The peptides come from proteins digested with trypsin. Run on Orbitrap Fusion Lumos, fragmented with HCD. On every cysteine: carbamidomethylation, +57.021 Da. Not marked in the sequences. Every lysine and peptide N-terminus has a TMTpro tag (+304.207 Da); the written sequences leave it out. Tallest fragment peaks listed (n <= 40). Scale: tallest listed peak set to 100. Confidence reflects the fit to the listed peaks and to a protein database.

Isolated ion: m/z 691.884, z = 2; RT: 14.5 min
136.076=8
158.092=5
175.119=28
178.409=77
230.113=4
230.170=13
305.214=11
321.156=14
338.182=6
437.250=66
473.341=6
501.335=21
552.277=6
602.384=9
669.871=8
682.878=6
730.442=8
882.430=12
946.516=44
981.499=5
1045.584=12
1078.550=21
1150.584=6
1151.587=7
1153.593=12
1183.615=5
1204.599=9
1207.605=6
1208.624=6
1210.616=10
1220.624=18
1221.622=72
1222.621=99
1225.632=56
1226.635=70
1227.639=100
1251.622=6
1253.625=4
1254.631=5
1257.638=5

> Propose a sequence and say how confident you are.
#1 PVTQTDVYR	99%

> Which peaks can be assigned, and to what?
437.250,y3
946.516,b6
175.119,y1
501.335,b2
321.156,y2-NH3
1045.584,b7
882.430,y7
305.214,intact tag
602.384,b3
730.442,b4
136.076,Y immonium
338.182,y2
473.341,a2
682.878,parent-H2O²⁺
552.277,y4
981.499,y8
158.092,y1-NH3

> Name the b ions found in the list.
b2, b3, b4, b6 and b7.

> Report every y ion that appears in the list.
y1, y2, y3, y4, y7 and y8.